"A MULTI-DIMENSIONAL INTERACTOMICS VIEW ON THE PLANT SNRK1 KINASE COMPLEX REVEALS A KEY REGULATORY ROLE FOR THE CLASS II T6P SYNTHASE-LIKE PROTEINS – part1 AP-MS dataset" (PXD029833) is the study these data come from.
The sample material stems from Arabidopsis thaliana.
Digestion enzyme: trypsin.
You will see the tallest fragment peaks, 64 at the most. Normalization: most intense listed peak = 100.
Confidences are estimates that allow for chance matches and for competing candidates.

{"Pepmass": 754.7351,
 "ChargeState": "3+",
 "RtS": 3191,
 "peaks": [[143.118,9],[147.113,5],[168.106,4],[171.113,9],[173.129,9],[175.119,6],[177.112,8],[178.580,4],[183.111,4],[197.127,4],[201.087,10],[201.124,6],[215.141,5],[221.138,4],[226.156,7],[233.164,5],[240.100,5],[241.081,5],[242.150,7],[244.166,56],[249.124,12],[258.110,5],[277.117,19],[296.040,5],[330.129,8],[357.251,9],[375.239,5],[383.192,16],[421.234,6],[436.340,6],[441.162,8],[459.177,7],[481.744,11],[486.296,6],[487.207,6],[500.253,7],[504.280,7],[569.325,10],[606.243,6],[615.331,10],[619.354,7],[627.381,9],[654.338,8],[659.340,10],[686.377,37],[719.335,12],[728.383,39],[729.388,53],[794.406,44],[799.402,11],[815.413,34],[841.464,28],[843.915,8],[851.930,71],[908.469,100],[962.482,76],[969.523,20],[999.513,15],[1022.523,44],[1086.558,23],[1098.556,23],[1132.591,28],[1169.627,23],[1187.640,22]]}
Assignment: IGTPGLDYISLGIFEAEELPK
Estimated confidence: confident, 99%
Mods: none | Molecular formula: C105H164N22O33 | Explained intensity: 38% | Bond coverage: 12 of 20 | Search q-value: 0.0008 | Species: Arabidopsis thaliana | Measured neutral mass: 2261.183 Da
Assigned peaks: 143.118: a2, 147.113: y1, 171.113: b2, 226.156: y2-H2O, 244.166: y2, 330.129: internal-EAE, 357.251: y3, 383.192: internal-PGLD, 481.744: y8 2+, 486.296: y4, 615.331: y5, 654.338: b7, 659.340: internal-PGLDYI, 686.377: y6, 799.402: b8-H2O, 815.413: y7, 962.482: y8, 999.513: b10-H2O, 1132.591: y10, 1169.627: b12-H2O, 1187.640: b12
Probably co-isolated: KIDEEILQEVINMGFDRNHLIESLR [z=4] - 175.119: y1, 504.280: y4, 728.383: b6, 841.464: b7, 969.523: b8